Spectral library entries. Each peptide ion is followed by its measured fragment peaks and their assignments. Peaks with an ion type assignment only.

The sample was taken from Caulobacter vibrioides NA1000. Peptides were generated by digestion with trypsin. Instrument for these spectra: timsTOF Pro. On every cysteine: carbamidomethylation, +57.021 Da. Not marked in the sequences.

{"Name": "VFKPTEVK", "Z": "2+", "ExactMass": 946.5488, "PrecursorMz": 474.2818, "peaks": [[219.1489, 3, "a2+"], [246.1801, 4, "y2+"], [247.1444, 2, "b2+"], [276.1689, 7, "internal FK"], [310.1369, 3, "internal PTE-H2O"], [327.1995, 1, "internal KPT"], [328.1499, 11, "internal PTE"], [357.2123, 2, "y3-H2O+"], [375.2220, 3, "y3+"], [427.2175, 11, "internal PTEV"], [456.2453, 4, "internal KPTE"], [476.2703, 7, "y4+"], [555.3130, 10, "y5-H2O+"], [573.3233, 100, "y5+"], [683.4045, 8, "y6-H2O+"], [684.3916, 5, "y6-NH3+"], [701.4185, 42, "y6+"], [702.3828, 10, "b6+"], [801.4526, 2, "b7+"], [848.4858, 26, "y7+"], [947.5528, 15, "p+"]]}
Estimated confidence: 99%

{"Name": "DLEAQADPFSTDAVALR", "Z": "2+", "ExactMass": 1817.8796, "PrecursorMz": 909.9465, "peaks": [[201.1227, 4, "a2+"], [229.1169, 10, "b2+"], [288.2034, 8, "y2+"], [311.1359, 5, "internal EAQ-H2O"], [315.1283, 7, "internal QAD"], [329.1462, 9, "internal EAQ"], [340.1511, 4, "b3-H2O+"], [358.1616, 25, "b3+"], [359.2409, 43, "y3+"], [386.1645, 16, "internal AQAD"], [429.1978, 43, "b4+"], [458.3095, 3, "y4+"], [529.2581, 5, "a5+"], [529.3464, 10, "y5+"], [530.2816, 2, "y10-NH3++"], [538.7832, 3, "y10++"], [539.2465, 10, "b5-H2O+"], [557.2555, 46, "b5+"], [610.2914, 9, "b6-H2O+"], [611.2607, 6, "b6-NH3+"], [628.2938, 54, "b6+"], [644.3740, 22, "y6+"], [686.8397, 3, "y13-H2O++"], [687.3448, 5, "y13-NH3++"], [695.8479, 8, "y13++"], [696.3503, 9, "y13++ iso1"], [725.3030, 15, "b7-H2O+"], [743.3191, 51, "b7+"], [745.4203, 6, "y7+"], [787.3867, 2, "y15-NH3++"], [832.4514, 24, "y8+"], [987.4368, 7, "b9+"], [1059.5546, 3, "y10-NH3+"], [1074.4670, 2, "b10+"], [1075.4720, 3, "b10+ iso1"], [1076.5723, 100, "y10+"], [1191.5967, 48, "y11+"], [1262.6373, 48, "y12+"], [1444.7097, 8, "y14-NH3+"], [1460.6505, 3, "b14+"], [1461.7385, 2, "y14+"], [1590.7694, 16, "y15+"]]}
Estimated confidence: 99%

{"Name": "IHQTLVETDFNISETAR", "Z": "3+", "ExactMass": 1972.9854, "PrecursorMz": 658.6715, "peaks": [[328.1136, 26, "internal ETD-H2O"], [330.1792, 14, "y3-NH3+"], [346.1234, 12, "internal ETD"], [379.2113, 26, "b3+"], [395.7046, 16, "y7++"], [411.2223, 16, "b7++"], [452.7514, 11, "b8-H2O++"], [518.2421, 12, "y9-NH3++"], [563.2755, 100, "y5+"], [583.7891, 20, "b10-H2O++"], [592.8032, 13, "b10++"], [593.3392, 9, "b5+"], [649.8146, 20, "b11++"], [676.3517, 41, "y6+"], [692.4143, 49, "b6+"], [706.3550, 14, "b12++"], [790.4068, 73, "y7+"], [937.4777, 34, "y8+"], [1153.5319, 10, "y10+"], [1298.6342, 12, "b11+"]]}
Estimated confidence: 99%

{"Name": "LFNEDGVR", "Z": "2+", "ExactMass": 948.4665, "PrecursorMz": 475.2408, "peaks": [[233.1632, 7, "a2+"], [261.1577, 2, "b2+"], [331.2082, 11, "y3+"], [410.1826, 1, "y7-NH3++"], [418.6972, 1, "y7++"], [429.2108, 2, "y4-NH3+"], [446.2354, 12, "y4+"], [557.2648, 2, "y5-H2O+"], [575.2780, 24, "y5+"], [672.2952, 8, "y6-NH3+"], [689.3204, 100, "y6+"], [819.3583, 7, "y7-NH3+"], [836.3867, 35, "y7+"]]}
Estimated confidence: 99%

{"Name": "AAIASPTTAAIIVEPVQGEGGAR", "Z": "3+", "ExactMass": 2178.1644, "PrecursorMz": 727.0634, "peaks": [[246.1579, 2, "y2+"], [256.1653, 2, "b3+"], [325.1881, 4, "internal PVQ"], [327.2022, 4, "b4+"], [342.2015, 1, "internal IVE"], [360.1980, 3, "y4+"], [371.1920, 2, "internal PTTA"], [396.2250, 3, "b5-H2O+"], [414.2380, 5, "b5+"], [442.2282, 6, "internal PTTAA"], [489.2401, 2, "y5+"], [500.2412, 5, "y10++"], [546.2618, 16, "y6+"], [549.7796, 3, "y11++"], [555.3132, 12, "internal PTTAAI"], [606.3217, 1, "y12++"], [674.3205, 17, "y7+"], [695.3746, 4, "b8-H2O+"], [713.3822, 11, "b8+"], [766.4117, 3, "b9-H2O+"], [773.3875, 6, "y8+"], [784.4156, 5, "b9+"], [837.4392, 3, "b10-H2O+"], [853.4170, 3, "y9-NH3+"], [855.4546, 15, "b10+"], [870.4440, 100, "y9+"], [950.5272, 5, "b11-H2O+"], [968.5398, 20, "b11+"], [981.4763, 1, "y10-H2O+"], [982.4744, 2, "y10-H2O+ iso1"], [999.4875, 21, "y10+"], [1081.6240, 6, "b12+"], [1098.5529, 20, "y11+"], [1180.6942, 7, "b13+"], [1211.6389, 8, "y12+"], [1309.7339, 2, "b14+"], [1324.7246, 2, "y13+"], [1765.9393, 7, "y18+"], [1852.9760, 3, "y19+"]]}
Estimated confidence: 99%